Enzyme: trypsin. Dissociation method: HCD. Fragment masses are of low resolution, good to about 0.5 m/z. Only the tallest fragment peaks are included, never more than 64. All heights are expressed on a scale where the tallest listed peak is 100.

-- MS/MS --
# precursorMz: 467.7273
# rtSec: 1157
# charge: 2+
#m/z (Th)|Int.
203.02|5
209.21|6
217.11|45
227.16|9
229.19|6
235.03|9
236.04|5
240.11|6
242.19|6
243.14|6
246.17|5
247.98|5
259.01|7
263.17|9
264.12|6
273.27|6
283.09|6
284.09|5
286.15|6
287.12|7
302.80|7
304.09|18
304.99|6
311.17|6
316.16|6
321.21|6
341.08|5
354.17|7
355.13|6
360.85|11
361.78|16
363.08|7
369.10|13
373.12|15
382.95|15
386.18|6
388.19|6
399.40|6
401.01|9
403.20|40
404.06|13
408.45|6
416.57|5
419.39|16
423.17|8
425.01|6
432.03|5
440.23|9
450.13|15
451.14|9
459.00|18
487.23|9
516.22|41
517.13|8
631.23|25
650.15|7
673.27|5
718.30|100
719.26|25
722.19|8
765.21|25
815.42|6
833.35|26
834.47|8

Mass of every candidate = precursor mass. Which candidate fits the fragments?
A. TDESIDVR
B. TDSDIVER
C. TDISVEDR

B (TDSDIVER). b and y ions matched in the spectrum: 3 for A, 10 for B and 6 for C.

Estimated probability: 0.99
Fragment matches:
  403.20 y3
  516.22 y4
  718.30 y6
  833.35 y7
  217.11 b2
  386.18 y3-17
  815.42 y7-18
  401.01 b4-18
  304.09 b3 or y2
  631.23 b6 or y5
  459.00 precursor-18(2+)
  404.06 y3 iso1
  517.13 y4 iso1
  719.26 y6 iso1
  834.47 y7 iso1